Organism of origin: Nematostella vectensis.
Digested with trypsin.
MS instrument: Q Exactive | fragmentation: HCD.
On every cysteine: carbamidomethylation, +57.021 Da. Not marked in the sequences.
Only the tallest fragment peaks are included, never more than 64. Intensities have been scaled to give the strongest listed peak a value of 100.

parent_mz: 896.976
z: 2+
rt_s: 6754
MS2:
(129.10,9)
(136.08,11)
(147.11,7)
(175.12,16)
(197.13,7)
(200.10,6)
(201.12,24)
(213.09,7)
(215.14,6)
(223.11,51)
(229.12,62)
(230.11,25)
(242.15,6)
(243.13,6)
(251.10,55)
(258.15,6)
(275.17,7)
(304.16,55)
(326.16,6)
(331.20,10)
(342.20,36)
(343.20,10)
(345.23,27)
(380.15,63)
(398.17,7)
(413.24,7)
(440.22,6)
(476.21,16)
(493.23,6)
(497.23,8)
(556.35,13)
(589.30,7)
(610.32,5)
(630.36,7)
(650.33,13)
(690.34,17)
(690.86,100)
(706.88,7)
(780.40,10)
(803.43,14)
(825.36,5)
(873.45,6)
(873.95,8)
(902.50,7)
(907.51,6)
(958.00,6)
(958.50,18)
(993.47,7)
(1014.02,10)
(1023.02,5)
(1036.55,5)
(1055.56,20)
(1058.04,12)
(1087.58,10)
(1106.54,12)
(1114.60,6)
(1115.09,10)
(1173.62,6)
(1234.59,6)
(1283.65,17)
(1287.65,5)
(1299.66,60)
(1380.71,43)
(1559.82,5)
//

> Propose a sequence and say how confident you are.
VELAPPMPSEWPAIQK, confident

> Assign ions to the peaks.
690.86 = y12++, 229.12 = b2, 1380.71 = y12, 342.20 = b3, 201.12 = a2, 1055.56 = y9, 958.50 = y8, 1283.65 = y11, 556.35 = y5, 129.10 = y1-H2O, 275.17 = y2, 147.11 = y1, 413.24 = b4, 258.15 = y2-NH3, 326.16 = int. PPM